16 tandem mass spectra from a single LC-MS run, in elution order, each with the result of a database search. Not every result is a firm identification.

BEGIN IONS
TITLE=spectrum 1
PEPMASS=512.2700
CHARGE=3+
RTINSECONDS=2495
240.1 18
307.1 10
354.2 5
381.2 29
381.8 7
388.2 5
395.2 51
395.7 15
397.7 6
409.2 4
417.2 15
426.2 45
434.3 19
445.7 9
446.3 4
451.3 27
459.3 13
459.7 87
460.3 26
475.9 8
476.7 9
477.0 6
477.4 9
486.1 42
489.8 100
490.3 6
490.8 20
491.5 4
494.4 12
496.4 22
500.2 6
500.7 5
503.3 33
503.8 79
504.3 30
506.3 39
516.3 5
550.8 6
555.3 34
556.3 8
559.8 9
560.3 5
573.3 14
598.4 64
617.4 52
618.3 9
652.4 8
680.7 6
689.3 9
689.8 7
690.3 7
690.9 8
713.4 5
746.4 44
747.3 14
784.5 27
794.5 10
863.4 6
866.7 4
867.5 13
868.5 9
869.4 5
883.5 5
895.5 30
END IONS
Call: [TMTpro]-SYPHELSGGQR
P(correct): 99%
Mass error: +1.4 ppm
Bonds covered: 6 of 10
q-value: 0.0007
Source protein: Oligopeptide transport system permease protein OppB (KY5_2636, A0A291Q8A5)
Position in protein: 482-492
Measured neutral mass: 1533.788 Da
Peak assignments: 395.2: b4²⁺; 417.2: y4; 459.7: b5²⁺; 506.3: precursor-H2O³⁺; 516.3: b6²⁺; 550.8: b7-H2O²⁺; 555.3: b2; 556.3: b2 13C; 559.8: b7²⁺; 617.4: y6; 618.3: y6 13C; 652.4: b3; 746.4: y7; 747.3: y7 13C; 883.5: y8

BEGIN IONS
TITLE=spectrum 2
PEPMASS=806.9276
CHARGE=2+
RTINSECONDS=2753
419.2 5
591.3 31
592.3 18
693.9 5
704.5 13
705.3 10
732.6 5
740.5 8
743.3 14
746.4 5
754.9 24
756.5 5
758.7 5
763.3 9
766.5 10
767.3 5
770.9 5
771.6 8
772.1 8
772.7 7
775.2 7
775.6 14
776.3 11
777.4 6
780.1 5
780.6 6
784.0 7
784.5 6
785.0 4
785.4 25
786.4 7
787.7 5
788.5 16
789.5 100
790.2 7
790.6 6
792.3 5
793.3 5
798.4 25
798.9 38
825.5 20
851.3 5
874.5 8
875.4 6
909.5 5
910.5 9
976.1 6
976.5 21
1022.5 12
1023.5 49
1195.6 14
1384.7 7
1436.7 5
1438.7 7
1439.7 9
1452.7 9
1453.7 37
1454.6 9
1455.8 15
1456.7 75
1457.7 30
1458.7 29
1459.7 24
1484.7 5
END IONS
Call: [TMTpro]-NGDLVASTTTSSR
P(correct): 90%
Mass error: +1.1 ppm
Bonds covered: 5 of 12
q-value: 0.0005
Source protein: SD-repeat containing protein B domain-containing protein (KY5_0206c, A0A291Q152)
Position in protein: 636-648
Measured neutral mass: 1611.841 Da
Peak assignments: 419.2: b1; 591.3: b3; 704.5: b4; 775.6: a5; 785.4: b5-H2O; 792.3: y8-H2O; 793.3: y8-NH3; 874.5: b6; 909.5: y9; 1022.5: y10; 1438.7: b12

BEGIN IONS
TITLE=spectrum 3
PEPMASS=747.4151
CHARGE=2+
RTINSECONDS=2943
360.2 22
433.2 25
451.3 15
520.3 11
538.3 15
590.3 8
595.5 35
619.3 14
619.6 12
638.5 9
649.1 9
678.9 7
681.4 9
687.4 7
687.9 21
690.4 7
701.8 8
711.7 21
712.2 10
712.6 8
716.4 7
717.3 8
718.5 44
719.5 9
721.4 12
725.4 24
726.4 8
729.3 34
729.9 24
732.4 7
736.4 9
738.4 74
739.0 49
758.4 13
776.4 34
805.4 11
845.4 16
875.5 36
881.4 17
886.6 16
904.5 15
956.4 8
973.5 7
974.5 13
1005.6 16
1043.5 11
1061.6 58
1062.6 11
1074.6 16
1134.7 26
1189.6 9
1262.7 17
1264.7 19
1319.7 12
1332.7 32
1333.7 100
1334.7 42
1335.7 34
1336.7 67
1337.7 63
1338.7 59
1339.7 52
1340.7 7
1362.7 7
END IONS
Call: [TMTpro]-QSVVSVTEQGR
P(correct): 99%
Mass error: -0.9 ppm
Bonds covered: 10 of 10
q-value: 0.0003
Source protein: Transcriptional regulator, MarR family (KY5_0342c, A0A291Q0U7)
Position in protein: 98-108
Measured neutral mass: 1492.816 Da
Peak assignments: 360.2: y3; 433.2: b1; 520.3: b2; 590.3: y5; 619.3: b3; 690.4: a4; 718.5: b4; 719.5: b4 13C; 738.4: precursor-H2O²⁺; 758.4: y7-H2O; 776.4: y7; 805.4: b5; 875.5: y8; 886.6: b6-H2O; 904.5: b6; 974.5: y9; 1005.6: b7; 1061.6: y10; 1062.6: y10 13C; 1134.7: b8; 1262.7: b9; 1319.7: b10

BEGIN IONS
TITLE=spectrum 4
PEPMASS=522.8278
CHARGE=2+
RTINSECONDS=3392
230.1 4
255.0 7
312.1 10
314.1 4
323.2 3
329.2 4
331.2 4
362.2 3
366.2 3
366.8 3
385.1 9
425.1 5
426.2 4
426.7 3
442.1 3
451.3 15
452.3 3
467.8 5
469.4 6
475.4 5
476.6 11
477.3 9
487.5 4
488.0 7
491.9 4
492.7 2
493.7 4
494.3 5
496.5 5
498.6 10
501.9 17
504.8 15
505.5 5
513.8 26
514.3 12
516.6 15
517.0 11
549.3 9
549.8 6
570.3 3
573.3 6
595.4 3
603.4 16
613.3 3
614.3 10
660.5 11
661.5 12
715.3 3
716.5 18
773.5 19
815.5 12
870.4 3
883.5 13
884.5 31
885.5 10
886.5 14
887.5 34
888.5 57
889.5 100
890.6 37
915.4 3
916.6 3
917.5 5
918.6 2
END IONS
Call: [TMTpro]-GIQLGPR
P(correct): 80%
Alternatives: [TMTpro]-GLQLGPR 10%
The I/L forms fit the peaks equally well.
Measured neutral mass: 1043.641 Da
Peak assignments (best match): 312.1: y3-NH3; 329.2: y3; 362.2: b1; 442.1: y4; 475.4: b2; 513.8: precursor-H2O²⁺; 570.3: y5; 603.4: b3; 716.5: b4; 773.5: b5; 870.4: b6

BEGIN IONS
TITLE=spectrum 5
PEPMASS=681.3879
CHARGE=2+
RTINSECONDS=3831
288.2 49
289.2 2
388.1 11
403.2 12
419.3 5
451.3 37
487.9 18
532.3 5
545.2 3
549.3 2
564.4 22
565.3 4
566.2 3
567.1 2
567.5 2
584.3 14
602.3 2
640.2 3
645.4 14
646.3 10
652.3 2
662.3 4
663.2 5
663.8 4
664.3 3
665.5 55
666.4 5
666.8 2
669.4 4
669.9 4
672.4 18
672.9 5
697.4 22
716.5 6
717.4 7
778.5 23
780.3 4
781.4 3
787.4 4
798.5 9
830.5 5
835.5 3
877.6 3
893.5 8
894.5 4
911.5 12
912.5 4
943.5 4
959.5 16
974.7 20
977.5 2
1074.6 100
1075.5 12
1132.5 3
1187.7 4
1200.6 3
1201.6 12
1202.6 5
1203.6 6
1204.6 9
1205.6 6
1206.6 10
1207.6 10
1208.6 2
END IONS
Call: [TMTpro]-NLIAAGDDIR
P(correct): 99%
Mass error: -1.7 ppm
Bonds covered: 8 of 9
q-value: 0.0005
Source protein: Alpha-glucosides-binding periplasmic protein AglE (KY5_3136, A0A291Q9P4)
Position in protein: 404-413
Measured neutral mass: 1360.761 Da
Peak assignments: 288.2: y2; 403.2: y3; 419.3: b1; 532.3: b2; 645.4: b3; 646.3: y6; 672.4: precursor-H2O²⁺; 716.5: b4; 717.4: y7; 787.4: b5; 830.5: y8; 943.5: y9; 959.5: b7; 1074.6: b8; 1075.5: b8 13C; 1187.7: b9

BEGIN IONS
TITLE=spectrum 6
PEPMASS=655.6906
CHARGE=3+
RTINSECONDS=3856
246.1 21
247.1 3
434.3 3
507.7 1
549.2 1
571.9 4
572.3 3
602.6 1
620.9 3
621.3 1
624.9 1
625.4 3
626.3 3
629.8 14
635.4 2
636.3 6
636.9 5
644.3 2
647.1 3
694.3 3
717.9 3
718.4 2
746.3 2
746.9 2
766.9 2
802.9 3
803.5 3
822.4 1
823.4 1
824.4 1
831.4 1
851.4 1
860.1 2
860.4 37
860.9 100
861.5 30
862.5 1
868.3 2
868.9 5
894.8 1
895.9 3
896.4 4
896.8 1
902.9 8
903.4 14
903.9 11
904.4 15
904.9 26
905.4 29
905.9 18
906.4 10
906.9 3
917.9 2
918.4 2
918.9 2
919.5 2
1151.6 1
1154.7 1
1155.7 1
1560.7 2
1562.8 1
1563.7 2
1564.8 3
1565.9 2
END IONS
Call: [TMTpro]-EK[TMTpro]FEEYGLDAR
P(correct): 90%
Mass error: -0.0 ppm
Bonds covered: 7 of 10
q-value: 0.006
Measured neutral mass: 1964.050 Da
Peak assignments: 246.1: y2; 434.3: b1; 571.9: b4²⁺; 636.3: b5²⁺; 694.3: y6; 717.9: b6²⁺; 802.9: b8²⁺; 823.4: y7; 860.9: b9²⁺; 896.4: b10²⁺

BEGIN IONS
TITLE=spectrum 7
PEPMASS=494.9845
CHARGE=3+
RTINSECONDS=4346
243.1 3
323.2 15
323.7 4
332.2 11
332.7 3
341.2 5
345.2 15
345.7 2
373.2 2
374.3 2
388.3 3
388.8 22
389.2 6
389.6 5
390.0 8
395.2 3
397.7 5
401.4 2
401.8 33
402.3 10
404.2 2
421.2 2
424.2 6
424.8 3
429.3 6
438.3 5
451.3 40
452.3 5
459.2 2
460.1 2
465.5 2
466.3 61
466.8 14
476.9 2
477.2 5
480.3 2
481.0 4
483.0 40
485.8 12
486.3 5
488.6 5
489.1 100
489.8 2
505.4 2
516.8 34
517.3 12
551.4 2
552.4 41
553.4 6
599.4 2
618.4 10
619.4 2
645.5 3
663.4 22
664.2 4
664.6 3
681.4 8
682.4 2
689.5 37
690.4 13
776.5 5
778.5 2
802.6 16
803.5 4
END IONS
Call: [TMTpro]-TVLALETK[TMTpro]
P(correct): 99%
Mass error: +0.2 ppm
Bonds covered: 5 of 7
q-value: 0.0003
Source protein: Peptidase, M13 family (PepO) (KY5_7856, A0A291QN07)
Position in protein: 199-206
Measured neutral mass: 1481.932 Da
Peak assignments: 345.2: b4²⁺; 388.8: y4-H2O²⁺; 397.7: y4²⁺; 401.8: b5²⁺; 451.3: y1; 452.3: y1 13C; 466.3: b6²⁺; 489.1: precursor-H2O³⁺; 516.8: b7²⁺; 552.4: y2; 553.4: y2 13C; 618.4: b3; 619.4: b3 13C; 663.4: y3-H2O; 681.4: y3; 682.4: y3 13C; 689.5: b4; 690.4: b4 13C; 776.5: y4-H2O; 802.6: b5; 803.5: b5 13C

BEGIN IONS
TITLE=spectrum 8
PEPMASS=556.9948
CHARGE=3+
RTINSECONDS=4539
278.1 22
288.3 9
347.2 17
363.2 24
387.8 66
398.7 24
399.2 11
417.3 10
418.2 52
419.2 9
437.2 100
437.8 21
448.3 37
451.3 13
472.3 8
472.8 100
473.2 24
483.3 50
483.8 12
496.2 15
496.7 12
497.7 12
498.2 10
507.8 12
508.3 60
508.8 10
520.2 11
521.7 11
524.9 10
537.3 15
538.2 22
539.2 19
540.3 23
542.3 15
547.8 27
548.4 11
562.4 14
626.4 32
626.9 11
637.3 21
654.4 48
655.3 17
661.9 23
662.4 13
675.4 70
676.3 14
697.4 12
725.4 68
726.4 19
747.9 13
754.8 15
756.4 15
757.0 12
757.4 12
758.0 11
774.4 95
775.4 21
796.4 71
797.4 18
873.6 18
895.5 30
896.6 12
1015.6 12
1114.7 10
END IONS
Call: [TMTpro]-EAGLVVAAVHAATR
P(correct): 99%
Mass error: -1.1 ppm
Bonds covered: 11 of 13
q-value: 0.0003
Source protein: Methionine aminopeptidase (map, A0A291QEH5)
Position in protein: 15-28
Measured neutral mass: 1667.963 Da
Peak assignments: 347.2: y3; 363.2: y7²⁺; 387.8: b5²⁺; 398.7: y8²⁺; 418.2: y4; 419.2: y4 13C; 437.2: b6²⁺; 448.3: y9²⁺; 472.8: b7²⁺; 508.3: b8²⁺; 537.3: y5-H2O; 562.4: b3; 626.4: b10²⁺; 654.4: y6; 655.3: y6 13C; 661.9: b11²⁺; 675.4: b4; 676.3: b4 13C; 697.4: b12²⁺; 725.4: y7; 726.4: y7 13C; 747.9: b13²⁺; 756.4: b5-H2O; 774.4: b5; 775.4: b5 13C; 796.4: y8; 797.4: y8 13C; 873.6: b6; 895.5: y9; 896.6: y9 13C; 1015.6: b8; 1114.7: b9

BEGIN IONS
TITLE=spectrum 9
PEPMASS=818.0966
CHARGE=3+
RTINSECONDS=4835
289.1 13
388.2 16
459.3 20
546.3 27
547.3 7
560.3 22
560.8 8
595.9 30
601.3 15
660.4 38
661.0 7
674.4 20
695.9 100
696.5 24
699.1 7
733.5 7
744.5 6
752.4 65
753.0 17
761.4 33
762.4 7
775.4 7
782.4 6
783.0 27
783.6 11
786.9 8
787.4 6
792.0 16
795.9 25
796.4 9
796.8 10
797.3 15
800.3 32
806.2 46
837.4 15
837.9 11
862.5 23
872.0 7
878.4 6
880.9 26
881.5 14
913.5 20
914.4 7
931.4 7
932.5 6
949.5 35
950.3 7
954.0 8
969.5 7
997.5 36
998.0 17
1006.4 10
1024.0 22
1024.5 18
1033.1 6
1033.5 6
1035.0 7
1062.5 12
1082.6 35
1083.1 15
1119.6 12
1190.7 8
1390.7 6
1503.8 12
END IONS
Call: [TMTpro]-GWTQTQLAEALSTSQSAVNR
P(correct): 99%
Mass error: +0.0 ppm
Bonds covered: 14 of 19
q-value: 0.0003
Source protein: UDP-N-acetylglucosamine 1-carboxyvinyltransferase (KY5_6128c, A0A291QI05)
Position in protein: 21-40
Measured neutral mass: 2451.268 Da
Peak assignments: 289.1: y2; 388.2: y3; 459.3: y4; 546.3: y5; 547.3: y5 13C; 560.3: b7²⁺; 595.9: b8²⁺; 660.4: b9²⁺; 674.4: y6; 695.9: b10²⁺; 744.5: y7-NH3; 752.4: b11²⁺; 761.4: y7; 762.4: y7 13C; 786.9: b12-H2O²⁺; 795.9: b12²⁺; 837.4: b13-H2O²⁺; 862.5: y8; 878.4: b5; 880.9: b14-H2O²⁺; 931.4: y9-H2O; 949.5: y9; 950.3: y9 13C; 954.0: b15²⁺; 997.5: b16²⁺; 1006.4: b6; 1024.0: b17-H2O²⁺; 1033.1: b17²⁺; 1062.5: y10; 1082.6: b18²⁺; 1119.6: b7; 1190.7: b8; 1390.7: b10; 1503.8: b11

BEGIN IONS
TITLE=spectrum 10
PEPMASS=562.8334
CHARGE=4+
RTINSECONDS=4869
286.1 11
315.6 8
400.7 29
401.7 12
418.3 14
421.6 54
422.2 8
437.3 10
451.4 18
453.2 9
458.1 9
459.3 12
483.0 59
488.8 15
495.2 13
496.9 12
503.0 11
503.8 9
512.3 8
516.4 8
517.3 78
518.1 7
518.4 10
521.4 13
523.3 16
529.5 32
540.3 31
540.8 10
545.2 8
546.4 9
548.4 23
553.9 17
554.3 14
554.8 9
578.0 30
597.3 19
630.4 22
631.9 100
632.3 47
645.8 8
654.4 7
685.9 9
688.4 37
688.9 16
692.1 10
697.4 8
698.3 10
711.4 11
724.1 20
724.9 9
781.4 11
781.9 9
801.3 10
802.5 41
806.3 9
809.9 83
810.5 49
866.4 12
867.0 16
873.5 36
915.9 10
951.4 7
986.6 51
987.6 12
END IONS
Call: [TMTpro]-LVIGDALHPLDRDQLIR
P(correct): 99%
Mass error: +0.9 ppm
Bonds covered: 10 of 16
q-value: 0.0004
Source protein: Beta-lactamase (KY5_5681c, A0A291QG68)
Position in protein: 206-222
Measured neutral mass: 2247.304 Da
Peak assignments: 400.7: y6²⁺; 418.3: b1; 421.6: y10³⁺; 483.0: y12³⁺; 512.3: y4-NH3; 517.3: b2; 529.5: y4; 540.3: y14³⁺; 578.0: y15³⁺; 630.4: b3; 631.9: y10²⁺; 654.4: b15³⁺; 688.4: y11²⁺; 724.1: y12²⁺; 781.4: y13²⁺; 802.5: b5; 809.9: y14²⁺; 867.0: y15²⁺; 873.5: b6; 986.6: b7; 987.6: b7 13C

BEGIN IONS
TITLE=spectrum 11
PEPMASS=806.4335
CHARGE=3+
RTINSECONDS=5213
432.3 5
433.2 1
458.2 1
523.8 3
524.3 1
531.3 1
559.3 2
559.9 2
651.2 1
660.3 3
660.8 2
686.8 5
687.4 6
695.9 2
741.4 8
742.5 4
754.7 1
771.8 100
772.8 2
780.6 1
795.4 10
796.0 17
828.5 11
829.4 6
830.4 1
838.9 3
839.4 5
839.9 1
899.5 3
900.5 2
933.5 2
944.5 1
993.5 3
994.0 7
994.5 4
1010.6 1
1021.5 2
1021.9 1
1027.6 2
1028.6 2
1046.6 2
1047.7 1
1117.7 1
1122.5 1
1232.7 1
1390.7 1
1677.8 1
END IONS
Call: [TMTpro]-ELLDSALADSAQASPLVQER
P(correct): 99%
Mass error: +0.7 ppm
Bonds covered: 9 of 19
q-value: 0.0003
Source protein: Helicase-like (KY5_6034, A0A291QHH6)
Position in protein: 933-952
Measured neutral mass: 2416.279 Da
Peak assignments: 432.3: y3; 433.2: y3 13C; 523.8: b7²⁺; 559.3: b8²⁺; 741.4: y6; 742.5: y6 13C; 795.4: b13²⁺; 828.5: y7; 829.4: y7 13C; 839.4: b14²⁺; 899.5: y8; 900.5: y8 13C; 933.5: b6; 994.0: b17²⁺; 1027.6: y9; 1046.6: b7; 1047.7: b7 13C; 1117.7: b8; 1232.7: b9; 1390.7: b11

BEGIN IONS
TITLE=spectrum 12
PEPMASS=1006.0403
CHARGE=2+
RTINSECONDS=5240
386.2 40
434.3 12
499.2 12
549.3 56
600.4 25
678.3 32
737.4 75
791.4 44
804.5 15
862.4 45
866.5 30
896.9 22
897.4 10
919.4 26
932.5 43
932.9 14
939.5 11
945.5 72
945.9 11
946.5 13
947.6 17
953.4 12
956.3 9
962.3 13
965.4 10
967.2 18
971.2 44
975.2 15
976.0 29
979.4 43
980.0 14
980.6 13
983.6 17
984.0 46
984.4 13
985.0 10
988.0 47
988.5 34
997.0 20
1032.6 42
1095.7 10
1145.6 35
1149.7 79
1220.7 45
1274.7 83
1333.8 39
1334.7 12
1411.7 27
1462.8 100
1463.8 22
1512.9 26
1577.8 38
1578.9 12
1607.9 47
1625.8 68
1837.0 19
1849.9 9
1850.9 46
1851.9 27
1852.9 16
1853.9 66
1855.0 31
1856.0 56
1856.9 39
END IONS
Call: [TMTpro]-EDELAGLLEHTIPNR
P(correct): 99%
Mass error: -2.3 ppm
Bonds covered: 13 of 14
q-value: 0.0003
Source protein: DNA-directed RNA polymerase subunit beta (rpoB, A0A291QE99)
Position in protein: 967-981
Measured neutral mass: 2010.066 Da
Peak assignments: 386.2: y3; 434.3: b1; 499.2: y4; 549.3: b2; 600.4: y5; 678.3: b3; 737.4: y6; 791.4: b4; 862.4: b5; 866.5: y7; 919.4: b6; 979.4: y8; 997.0: precursor-H2O²⁺; 1032.6: b7; 1145.6: b8; 1149.7: y10; 1220.7: y11; 1274.7: b9; 1333.8: y12; 1334.7: y12 13C; 1411.7: b10; 1462.8: y13; 1463.8: y13 13C; 1512.9: b11; 1577.8: y14; 1578.9: y14 13C; 1607.9: b12-H2O; 1625.8: b12; 1837.0: b14

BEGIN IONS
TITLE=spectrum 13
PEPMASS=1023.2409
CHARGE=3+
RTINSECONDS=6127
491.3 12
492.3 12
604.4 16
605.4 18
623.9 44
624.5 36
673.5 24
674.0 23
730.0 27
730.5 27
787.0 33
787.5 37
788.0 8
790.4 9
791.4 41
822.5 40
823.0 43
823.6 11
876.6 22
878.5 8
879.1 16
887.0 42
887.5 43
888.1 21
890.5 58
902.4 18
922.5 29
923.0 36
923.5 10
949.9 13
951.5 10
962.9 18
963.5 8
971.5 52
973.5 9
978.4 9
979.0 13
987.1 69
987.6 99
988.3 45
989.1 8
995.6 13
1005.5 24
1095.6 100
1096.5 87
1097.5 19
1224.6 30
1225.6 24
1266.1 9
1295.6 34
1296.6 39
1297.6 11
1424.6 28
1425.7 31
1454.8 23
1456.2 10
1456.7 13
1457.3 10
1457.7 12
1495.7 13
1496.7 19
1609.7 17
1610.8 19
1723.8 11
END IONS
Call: [TMTpro]-K[TMTpro]APLLDVLNAEAEPSAEELFFR
P(correct): 90%
Mass error: +4.0 ppm
Bonds covered: 8 of 21
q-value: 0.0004
Source protein: Uncharacterized protein (KY5_4965, A0A291QEV2)
Position in protein: 137-158
Measured neutral mass: 3066.701 Da
Peak assignments: 623.9: b6²⁺; 673.5: b7²⁺; 730.0: b8²⁺; 787.5: b9²⁺; 790.4: b2-H2O; 822.5: b10²⁺; 887.0: b11²⁺; 923.0: b12²⁺; 987.1: b13²⁺; 1095.6: y9; 1096.5: y9 13C; 1224.6: y10; 1225.6: y10 13C; 1295.6: y11; 1424.6: y12; 1425.7: y12 13C; 1495.7: y13; 1609.7: y14; 1610.8: y14 13C

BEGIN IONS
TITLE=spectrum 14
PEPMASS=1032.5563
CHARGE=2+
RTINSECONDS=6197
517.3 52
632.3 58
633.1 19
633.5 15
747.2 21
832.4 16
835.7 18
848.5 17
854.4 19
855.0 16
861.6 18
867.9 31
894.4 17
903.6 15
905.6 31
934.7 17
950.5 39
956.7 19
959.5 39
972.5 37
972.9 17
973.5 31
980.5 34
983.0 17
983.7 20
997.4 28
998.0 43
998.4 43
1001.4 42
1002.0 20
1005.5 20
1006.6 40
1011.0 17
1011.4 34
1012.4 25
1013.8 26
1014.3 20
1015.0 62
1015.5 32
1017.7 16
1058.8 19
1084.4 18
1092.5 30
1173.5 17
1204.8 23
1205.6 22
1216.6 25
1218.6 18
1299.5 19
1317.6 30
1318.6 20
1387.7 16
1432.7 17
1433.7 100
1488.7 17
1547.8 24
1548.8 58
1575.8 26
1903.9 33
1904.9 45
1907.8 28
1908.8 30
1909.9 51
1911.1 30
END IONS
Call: [TMTpro]-GQSTGLGWLLDDLTQR
P(correct): 90%
Mass error: +0.4 ppm
Bonds covered: 6 of 15
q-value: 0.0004
Source protein: Roadblock/LAMTOR2 domain-containing protein (KY5_0534c, A0A291Q1T4)
Position in protein: 2-17
Measured neutral mass: 2063.098 Da
Peak assignments: 517.3: y4; 632.3: y5; 747.2: y6; 848.5: b6; 905.6: b7; 1204.8: b9; 1216.6: y10; 1317.6: b10; 1318.6: b10 13C; 1432.7: b11; 1547.8: b12

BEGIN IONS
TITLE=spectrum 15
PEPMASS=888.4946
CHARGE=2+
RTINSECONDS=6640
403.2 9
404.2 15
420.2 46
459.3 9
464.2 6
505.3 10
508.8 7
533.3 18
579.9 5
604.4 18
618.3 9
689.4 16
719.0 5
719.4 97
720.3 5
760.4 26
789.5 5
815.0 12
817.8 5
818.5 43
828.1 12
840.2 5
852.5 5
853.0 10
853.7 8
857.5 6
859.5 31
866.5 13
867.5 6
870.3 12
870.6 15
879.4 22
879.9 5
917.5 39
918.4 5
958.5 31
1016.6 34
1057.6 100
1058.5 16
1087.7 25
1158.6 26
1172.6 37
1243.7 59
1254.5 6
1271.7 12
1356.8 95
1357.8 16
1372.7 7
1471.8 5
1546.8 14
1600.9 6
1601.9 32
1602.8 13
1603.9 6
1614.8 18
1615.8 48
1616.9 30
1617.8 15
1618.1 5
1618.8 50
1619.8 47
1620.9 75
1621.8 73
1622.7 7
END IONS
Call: [TMTpro]-DIADVVVAALTGGDR
P(correct): 99%
Mass error: -0.2 ppm
Bonds covered: 12 of 14
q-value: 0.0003
Source protein: NAD(P)-binding domain-containing protein (KY5_6352c, A0A291QHT2)
Position in protein: 174-188
Measured neutral mass: 1774.975 Da
Peak assignments: 404.2: y4; 420.2: b1; 505.3: y5; 533.3: b2; 604.4: b3; 618.3: y6; 689.4: y7; 719.4: b4; 720.3: b4 13C; 760.4: y8; 818.5: b5; 859.5: y9; 879.4: precursor-H2O²⁺; 917.5: b6; 918.4: b6 13C; 958.5: y10; 1016.6: b7; 1057.6: y11; 1058.5: y11 13C; 1087.7: b8; 1158.6: b9; 1172.6: y12; 1243.7: y13; 1271.7: b10; 1356.8: y14; 1357.8: y14 13C; 1372.7: b11; 1601.9: b14; 1602.8: b14 13C

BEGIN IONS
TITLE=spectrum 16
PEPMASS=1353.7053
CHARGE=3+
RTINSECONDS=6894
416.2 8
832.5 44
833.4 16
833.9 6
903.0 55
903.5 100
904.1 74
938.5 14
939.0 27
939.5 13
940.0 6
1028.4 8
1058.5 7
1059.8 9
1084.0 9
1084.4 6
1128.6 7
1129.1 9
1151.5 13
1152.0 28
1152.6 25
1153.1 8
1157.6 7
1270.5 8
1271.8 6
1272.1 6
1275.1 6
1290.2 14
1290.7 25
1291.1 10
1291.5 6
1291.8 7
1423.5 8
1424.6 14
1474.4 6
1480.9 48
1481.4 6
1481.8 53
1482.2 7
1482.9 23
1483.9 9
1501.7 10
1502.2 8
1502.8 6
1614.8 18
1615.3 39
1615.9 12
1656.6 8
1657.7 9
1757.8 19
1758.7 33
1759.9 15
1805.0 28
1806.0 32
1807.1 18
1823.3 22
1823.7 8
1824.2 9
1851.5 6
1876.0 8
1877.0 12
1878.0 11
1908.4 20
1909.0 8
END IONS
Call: [TMTpro]-VAEEVPEGPDAEETPDTLAPQVPIIEDVLDAVGIAR
P(correct): 90%
Mass error: +0.8 ppm
Bonds covered: 12 of 35
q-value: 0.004
Source protein: 5'-3' exonuclease (KY5_1422, A0A291Q3U6)
Position in protein: 75-110
Measured neutral mass: 4058.094 Da
Peak assignments: 416.2: y4; 832.5: b5; 833.4: b5 13C; 903.5: y17²⁺; 939.0: y18²⁺; 1028.4: y10; 1058.5: b7; 1084.0: b18-H2O²⁺ or b18-NH3²⁺; 1152.0: y22²⁺; 1157.6: y11; 1270.5: y12; 1290.2: b22²⁺; 1424.6: y27²⁺; 1480.9: y14; 1501.7: y29²⁺; 1614.8: y31²⁺ or b28-H2O²⁺; 1656.6: b13; 1657.7: b13 13C; 1757.8: b14; 1805.0: y17; 1806.0: y17 13C; 1876.0: y18

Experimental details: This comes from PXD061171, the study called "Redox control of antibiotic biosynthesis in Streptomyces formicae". Taxonomy: Streptomyces formicae. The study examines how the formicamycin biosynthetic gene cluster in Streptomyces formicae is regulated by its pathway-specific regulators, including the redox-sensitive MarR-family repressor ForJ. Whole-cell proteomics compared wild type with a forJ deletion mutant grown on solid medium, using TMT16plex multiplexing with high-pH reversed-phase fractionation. The proteins were cleaved with trypsin. Fragment spectra were generated by CID and measured on Orbitrap Eclipse. The fragment scans are low resolution (about ±0.5 m/z).